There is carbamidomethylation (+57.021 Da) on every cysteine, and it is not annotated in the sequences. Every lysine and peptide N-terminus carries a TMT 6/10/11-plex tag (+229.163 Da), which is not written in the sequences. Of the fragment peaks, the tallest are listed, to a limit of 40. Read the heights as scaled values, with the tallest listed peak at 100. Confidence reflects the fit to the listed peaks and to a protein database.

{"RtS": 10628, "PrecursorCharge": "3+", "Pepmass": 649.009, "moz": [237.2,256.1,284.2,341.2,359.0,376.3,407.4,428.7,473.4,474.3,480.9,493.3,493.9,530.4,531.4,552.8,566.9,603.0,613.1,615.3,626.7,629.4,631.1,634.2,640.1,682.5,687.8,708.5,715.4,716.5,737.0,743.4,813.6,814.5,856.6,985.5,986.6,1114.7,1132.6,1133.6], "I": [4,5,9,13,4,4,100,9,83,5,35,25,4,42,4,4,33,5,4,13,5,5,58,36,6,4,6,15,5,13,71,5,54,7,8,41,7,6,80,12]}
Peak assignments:
376.3 → y(1)
473.4 → y(2)
237.2 → y(2)^2
530.4 → y(3)
716.5 → y(4)
813.6 → y(5)
407.4 → y(5)^2
480.9 → y(6)^2
743.4 → b(5)
856.6 → b(6)
428.7 → b(6)^2
985.5 → b(7)
493.3 → b(7)^2
1132.6 → b(8)
566.9 → b(8)^2
615.3 → b(9)^2
708.5 → b(10)^2
737.0 → b(11)^2
1114.7 → b(8)-H2O
715.4 → a(5)
474.3 → y(2) iso1
531.4 → y(3) iso1
814.5 → y(5) iso1
986.6 → b(7) iso1
1133.6 → b(8) iso1
Candidates, best first:
1. DDPEGLEFPWGPK 99%
Formula: C85[13C]8H135N17[15N]2O26 | Explained intensity: 80% | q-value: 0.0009 | Measured neutral mass: 1944.005 Da

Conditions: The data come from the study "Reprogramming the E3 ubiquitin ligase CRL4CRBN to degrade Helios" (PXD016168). The sample was prepared from Homo sapiens. Recorded for this sample: run type: fraction series; strain: Jurkat; material: cells; health: T-cell acute lymphoblastic leukemia cell line; time: 4 hours; tmt channels: vehicle (DMSO) x3, ALV1 1 µM, ALV2 1 µM; fraction: 21. Digestion was done with trypsin. Spectra from Orbitrap Fusion Lumos, fragmentation method CID. The fragment scans are low resolution (about ±0.5 m/z).